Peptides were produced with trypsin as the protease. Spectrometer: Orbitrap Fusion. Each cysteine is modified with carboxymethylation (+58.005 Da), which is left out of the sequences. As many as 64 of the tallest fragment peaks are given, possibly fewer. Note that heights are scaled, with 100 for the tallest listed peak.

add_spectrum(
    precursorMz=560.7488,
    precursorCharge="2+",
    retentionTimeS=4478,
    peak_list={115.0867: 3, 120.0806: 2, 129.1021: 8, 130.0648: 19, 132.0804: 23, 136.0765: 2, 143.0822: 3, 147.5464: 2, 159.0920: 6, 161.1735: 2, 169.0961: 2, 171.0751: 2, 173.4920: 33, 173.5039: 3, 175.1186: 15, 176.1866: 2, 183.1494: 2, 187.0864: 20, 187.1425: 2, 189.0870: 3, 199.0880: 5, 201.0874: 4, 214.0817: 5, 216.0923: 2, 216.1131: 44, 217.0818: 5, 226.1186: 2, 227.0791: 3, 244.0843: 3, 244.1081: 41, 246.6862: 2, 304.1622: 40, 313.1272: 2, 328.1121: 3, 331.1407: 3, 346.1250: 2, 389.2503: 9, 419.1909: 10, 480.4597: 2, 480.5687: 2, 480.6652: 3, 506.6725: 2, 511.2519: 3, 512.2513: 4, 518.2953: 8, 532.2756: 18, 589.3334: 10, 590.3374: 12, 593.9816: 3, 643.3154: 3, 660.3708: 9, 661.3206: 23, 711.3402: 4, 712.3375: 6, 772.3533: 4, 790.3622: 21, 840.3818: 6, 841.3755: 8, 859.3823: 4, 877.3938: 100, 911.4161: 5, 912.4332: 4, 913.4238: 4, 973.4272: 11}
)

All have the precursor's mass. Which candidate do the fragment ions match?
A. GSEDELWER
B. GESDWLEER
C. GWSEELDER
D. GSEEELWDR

GWSEELDER (C).

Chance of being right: 99%
Assigned peaks: immonium W = 159.0920; y1 = 175.1186; int(SE-28) = 189.0870; a2 = 216.1131; int(SE) = 217.0818; b2 = 244.1081; y2 = 304.1622; b3-18 = 313.1272; b3 = 331.1407; int(SEE) = 346.1250; y3 = 419.1909; y4 = 532.2756; y5-18 = 643.3154; y5 = 661.3206; y6-18 = 772.3533; y6 = 790.3622; y7-18 = 859.3823; y7 = 877.3938